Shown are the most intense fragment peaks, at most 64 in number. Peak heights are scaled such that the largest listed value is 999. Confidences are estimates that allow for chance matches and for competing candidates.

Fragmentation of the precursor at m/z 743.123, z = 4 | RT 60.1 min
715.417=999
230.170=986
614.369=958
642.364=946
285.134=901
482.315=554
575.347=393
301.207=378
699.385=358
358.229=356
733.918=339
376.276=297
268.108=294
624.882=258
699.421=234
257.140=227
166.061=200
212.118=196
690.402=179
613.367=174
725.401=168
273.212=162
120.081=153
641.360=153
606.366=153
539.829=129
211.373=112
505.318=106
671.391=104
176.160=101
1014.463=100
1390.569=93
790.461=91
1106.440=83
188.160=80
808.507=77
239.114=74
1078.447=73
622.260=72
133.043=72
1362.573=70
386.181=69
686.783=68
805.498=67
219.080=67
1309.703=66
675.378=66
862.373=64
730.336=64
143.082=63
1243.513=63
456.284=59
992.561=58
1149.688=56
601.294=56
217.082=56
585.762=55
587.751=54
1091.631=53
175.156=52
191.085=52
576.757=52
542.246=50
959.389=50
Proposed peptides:
- FHTVRDEEC(+57.02)SELSMVADK(+229.16)TEK(+229.16)	0.99
Mods: carbamidomethylation on C9, a TMT 6/10/11-plex tag on K18 and a TMT 6/10/11-plex tag on K21; Molecular formula: C120[13C]8H207N31[15N]2O43S2; Calculated monoisotopic mass: 2968.4676 Da; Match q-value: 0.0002; Neutral mass: 2968.463 Da; Order taken from the database: F1-H2, V4-E8, S10-E11
What each peak is: 376.276 (y_1), 505.318 (y_2), 606.366 (y_3), 482.315 (y_4^2), 539.829 (y_5^2), 1149.688 (y_6), 575.347 (y_6^2), 624.882 (y_7^2), 690.402 (y_8^2), 733.918 (y_9^2), 790.461 (y_10^2), 285.134 (b_2), 386.181 (b_3), 1014.463 (b_8), 587.751 (b_9^2), 1390.569 (b_11), 725.401 (y_9-NH3^2), 1243.513 (b_10-H2O), 622.260 (b_10-H2O^2), 686.783 (b_11-H2O^2), 257.140 (a_2), 1362.573 (a_11), 120.081 (imm(F)), 133.043 (imm(C(cam))), 230.170 (tag ion)

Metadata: The sample originates from Mus musculus. Mice were colonized from birth with the minimal microbiota Oligo-MM with or without Extibacter muris and fed a low-fat or high-fat diet for eight weeks. Liver proteomes were measured by TMT-labelled untargeted proteomics to assess the effect of E. muris colonization. Sample conditions: material: liver. Proteolysis: trypsin. Instrument | Q Exactive HF.